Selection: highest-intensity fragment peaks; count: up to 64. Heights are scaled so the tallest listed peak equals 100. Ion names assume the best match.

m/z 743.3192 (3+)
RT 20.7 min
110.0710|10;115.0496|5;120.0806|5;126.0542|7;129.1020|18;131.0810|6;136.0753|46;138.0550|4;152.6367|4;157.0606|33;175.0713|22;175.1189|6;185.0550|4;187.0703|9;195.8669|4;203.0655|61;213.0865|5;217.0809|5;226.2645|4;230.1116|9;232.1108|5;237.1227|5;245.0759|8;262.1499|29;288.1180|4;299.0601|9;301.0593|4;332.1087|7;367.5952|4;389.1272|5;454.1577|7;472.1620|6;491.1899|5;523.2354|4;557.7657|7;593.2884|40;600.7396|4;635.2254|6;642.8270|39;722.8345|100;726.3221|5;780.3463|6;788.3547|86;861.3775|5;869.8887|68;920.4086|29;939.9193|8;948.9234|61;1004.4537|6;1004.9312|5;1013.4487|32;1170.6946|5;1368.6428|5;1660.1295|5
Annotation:
175.1189: y1 +R
262.1499: y2 +S
557.7657: y10++
593.2884: y11++ +A
642.8270: y12++ +V
722.8345: y13++ +C[+57.0215]
788.3547: y14++ +M
869.8887: y15++ +Y
920.4086: y16++ +T
948.9234: y17++ +G
1013.4487: y18++ +E
203.0655: b2 +SD
332.1087: b3 +E
389.1272: b4 +G
861.3775: y15-NH3++
939.9193: y17-H2O++
1004.4537: y18-H2O++
1004.9312: y18-NH3++
185.0550: b2-H2O
472.1620: b5-H2O
635.2254: b6-H2O
175.0713: a2
187.0703: internal EG
217.0809: internal ES
245.0759: internal DE
288.1180: internal EGT
110.0710: Imm-H
136.0753: Imm-Y
Proposed peptides:
1. SDEGTYMC[+57.0215]VATNSAGHRESR - 99%
Precursor error: -1.1 ppm | Bonds covered: 11 of 19 | Residues whose order the peaks leave open: S1-D2, T11-E18

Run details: Organism: Homo sapiens. Recorded for this sample: material: urine; clinical group: healthy; extract: protein fraction (ultrafiltration retentate, digested); fraction: fraction 7-9; method: LC-MS/MS, Q Exactive. Which fragmentation method? HCD.